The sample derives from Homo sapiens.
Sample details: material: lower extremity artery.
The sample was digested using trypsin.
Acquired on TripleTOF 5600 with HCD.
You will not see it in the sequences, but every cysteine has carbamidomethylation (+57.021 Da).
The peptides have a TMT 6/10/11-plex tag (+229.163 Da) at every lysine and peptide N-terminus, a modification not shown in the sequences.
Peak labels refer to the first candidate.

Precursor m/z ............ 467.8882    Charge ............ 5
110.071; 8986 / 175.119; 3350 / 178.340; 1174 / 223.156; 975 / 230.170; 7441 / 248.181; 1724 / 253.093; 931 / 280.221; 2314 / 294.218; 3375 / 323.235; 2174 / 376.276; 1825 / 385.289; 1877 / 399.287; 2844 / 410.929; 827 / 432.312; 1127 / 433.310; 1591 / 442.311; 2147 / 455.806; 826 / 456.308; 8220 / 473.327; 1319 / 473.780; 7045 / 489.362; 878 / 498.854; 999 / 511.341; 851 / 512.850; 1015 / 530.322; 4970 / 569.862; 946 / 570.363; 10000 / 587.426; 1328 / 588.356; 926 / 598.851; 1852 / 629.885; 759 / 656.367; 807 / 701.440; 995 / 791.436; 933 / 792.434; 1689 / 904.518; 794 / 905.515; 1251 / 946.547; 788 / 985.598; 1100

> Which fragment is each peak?
110.071	imm. H
175.119	y1
230.170	cleaved tag
253.093	internal DH
294.218	b1^2
323.235	y3^2
399.287	b3^2
456.308	b4^2
473.780	y6^2
512.850	b5^2
530.322	y7^2
570.363	b6^2
587.426	b1
598.851	y8^2
629.885	b7-H2O^2
656.367	y9^2
946.547	y6

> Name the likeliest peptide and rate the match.
1. KPLNIDHLGEDKLR (confidence 99%)

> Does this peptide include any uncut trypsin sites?
Number missed: 1, directly after K12.

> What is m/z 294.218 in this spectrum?
m/z 294.218 = b1^2; the first residue (K), charge 2+.

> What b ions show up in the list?
b1, b3, b4, b5 and b6.

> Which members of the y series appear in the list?
y1, y3, y6, y7, y8 and y9.